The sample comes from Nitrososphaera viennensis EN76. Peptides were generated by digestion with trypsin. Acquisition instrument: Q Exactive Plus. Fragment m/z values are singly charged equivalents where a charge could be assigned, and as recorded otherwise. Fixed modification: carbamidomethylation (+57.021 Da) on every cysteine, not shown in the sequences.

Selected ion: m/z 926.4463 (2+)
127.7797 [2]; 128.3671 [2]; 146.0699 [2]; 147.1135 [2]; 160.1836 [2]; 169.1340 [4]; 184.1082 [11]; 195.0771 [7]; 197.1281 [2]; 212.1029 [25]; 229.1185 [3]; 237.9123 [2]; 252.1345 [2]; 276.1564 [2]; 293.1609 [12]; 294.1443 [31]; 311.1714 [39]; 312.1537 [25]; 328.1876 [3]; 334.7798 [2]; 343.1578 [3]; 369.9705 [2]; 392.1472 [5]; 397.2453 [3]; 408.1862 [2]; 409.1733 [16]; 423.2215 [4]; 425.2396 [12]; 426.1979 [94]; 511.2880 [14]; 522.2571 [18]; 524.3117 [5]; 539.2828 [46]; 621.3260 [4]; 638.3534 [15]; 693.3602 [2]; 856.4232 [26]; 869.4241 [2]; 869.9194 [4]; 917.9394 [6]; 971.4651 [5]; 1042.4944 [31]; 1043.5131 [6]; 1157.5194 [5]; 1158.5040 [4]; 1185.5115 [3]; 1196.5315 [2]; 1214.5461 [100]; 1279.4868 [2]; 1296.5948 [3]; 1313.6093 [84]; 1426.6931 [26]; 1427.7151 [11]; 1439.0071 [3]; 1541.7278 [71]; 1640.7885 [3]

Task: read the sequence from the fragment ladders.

Neutral precursor mass: 1850.878 Da, from m/z 926.4463 at charge 2+.

y ladder, read from the C-terminal end, beginning with water plus a proton (19.018):
y1 147.1135: +128.0957 = K
y2 276.1564: +129.0429 = E
y3 423.2215: +147.0651 = F
y5 693.3602: +270.1387 = a mass that would fit N + R
y6 856.4232: +163.0630 = Y
y7 971.4651: +115.0419 = D
y8 1042.4944: +71.0293 = A
y9 1157.5194: +115.0250 = D
y10 1214.5461: +57.0267 = G
y11 1313.6093: +99.0632 = V
y12 1426.6931: +113.0838 = L/I
y13 1541.7278: +115.0347 = D
y14 1640.7885: +99.0607 = V
The gap from the last y ion to the whole peptide (MH+) is 211.10, which corresponds to a mass that would fit N + P

b ladder as read from the N-terminus, with a proton (1.007) as the base:
b2 212.1029: +211.0956 = a mass that would fit N + P
b3 311.1714: +99.0685 = V
b4 426.1979: +115.0265 = D
b5 539.2828: +113.0849 = L/I
b6 638.3534: +99.0706 = V

The steps fix <gap 211.0956>VDLVGDADY<gap 270.1387>FEK, where a mass stands for residues that they leave open. L is written for L/I.

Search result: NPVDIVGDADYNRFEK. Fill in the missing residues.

- NP: calculated 211.096, observed 211.0956
- NR: calculated 270.144, observed 270.1387
Total: 1850.880 Da calculated, 1850.878 Da from the precursor.

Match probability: 0.99
Peaks accounted for: y1 at 147.1135, y2 at 276.1564, y3 at 423.2215, y5 at 693.3602, y6 at 856.4232, y7 at 971.4651, y8 at 1042.4944, y9 at 1157.5194, y10 at 1214.5461, y11 at 1313.6093, y12 at 1426.6931, y13 at 1541.7278, y14 at 1640.7885, y15^2 at 869.4241, b2 at 212.1029, b3 at 311.1714, b4 at 426.1979, b5 at 539.2828, b6 at 638.3534, y10-H2O at 1196.5315, y11-NH3 at 1296.5948, b2-NH3 at 195.0771, b3-H2O at 293.1609, b3-NH3 at 294.1443, b4-H2O at 408.1862, b4-NH3 at 409.1733, b5-NH3 at 522.2571, b6-NH3 at 621.3260, a2 at 184.1082, a5 at 511.2880, p-NH3^2 at 917.9394, internal PV-CO at 169.1340, internal PV at 197.1281, internal DI at 229.1185, internal PVD at 312.1537, internal VDI at 328.1876, internal PVDI at 425.2396, y15^2 isotope at 869.9194